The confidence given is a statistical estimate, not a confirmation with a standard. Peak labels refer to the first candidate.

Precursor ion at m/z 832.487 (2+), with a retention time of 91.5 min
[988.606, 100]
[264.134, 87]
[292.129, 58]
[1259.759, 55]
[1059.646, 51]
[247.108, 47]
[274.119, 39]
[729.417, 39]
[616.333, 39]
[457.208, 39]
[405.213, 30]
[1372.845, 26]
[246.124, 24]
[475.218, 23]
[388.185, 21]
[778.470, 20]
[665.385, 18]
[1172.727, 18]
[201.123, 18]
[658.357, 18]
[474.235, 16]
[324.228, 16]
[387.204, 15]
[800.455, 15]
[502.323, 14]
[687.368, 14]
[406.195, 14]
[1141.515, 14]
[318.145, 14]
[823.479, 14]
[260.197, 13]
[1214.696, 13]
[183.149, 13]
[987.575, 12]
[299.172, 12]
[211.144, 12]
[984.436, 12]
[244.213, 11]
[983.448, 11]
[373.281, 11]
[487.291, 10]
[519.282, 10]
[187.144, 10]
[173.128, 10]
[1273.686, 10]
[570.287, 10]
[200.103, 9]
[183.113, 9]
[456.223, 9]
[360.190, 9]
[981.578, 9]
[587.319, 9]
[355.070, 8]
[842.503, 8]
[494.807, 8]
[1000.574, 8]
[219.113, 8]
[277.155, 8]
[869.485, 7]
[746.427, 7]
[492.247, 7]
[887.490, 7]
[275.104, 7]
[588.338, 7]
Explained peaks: y2 +IK 260.197, y3 +I 373.281, y4 +E 502.323, y5 +Y 665.385, y6 +L 778.470, y8 +PI 988.606, y8++ 494.807, y9 +A 1059.646, y10 +L 1172.727, y11 +S 1259.759, y12 +I 1372.845, b2 +QY 292.129, b3 +I 405.213, b4 +S 492.247, b2-H2O 274.119, b2-NH3 275.104, b3-H2O 387.204, b3-NH3 388.185, b4-H2O 474.235, b4-NH3 475.218, b5-H2O 587.319, b6-H2O 658.357, b8-NH3 869.485, b9-H2O 981.578, b11-H2O 1273.686, a2 264.134, prec-H2O++ 823.479, IS-CO internal 173.128, IS-H2O internal 183.113, PI-CO internal 183.149, IS internal 201.123, PI internal 211.144, YI internal 277.155, PIL internal 324.228, LYE internal 406.195, PILY internal 487.291, ILYE internal 519.282, PILYE internal 616.333, PILYEI internal 729.417
Assignment: QYISLAPILYEIIK
Posterior probability: 99%
Modified residues: none
Molecular formula: C81H130N16O21
Theoretical neutral mass: 1662.9596 Da
Share of listed intensity explained: 73%
Bonds covered: 10 of 13
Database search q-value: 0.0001
Species: Entamoeba histolytica

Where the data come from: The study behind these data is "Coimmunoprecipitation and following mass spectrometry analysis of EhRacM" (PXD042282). The sample was obtained from Entamoeba histolytica HM-1:IMSS. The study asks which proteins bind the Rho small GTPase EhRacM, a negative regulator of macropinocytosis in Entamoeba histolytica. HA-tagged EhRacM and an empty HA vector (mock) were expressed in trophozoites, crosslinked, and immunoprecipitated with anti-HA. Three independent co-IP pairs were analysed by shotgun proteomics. Recorded for this sample: strain: HM-1:IMSS; material: trophozoites; genotype: empty vector (pEhEx-HA mock); treatment: DSP crosslinking; medium: BIS medium; extract: anti-HA co-immunoprecipitation eluate. Proteolysis: trypsin. These spectra were measured on Orbitrap Fusion Lumos.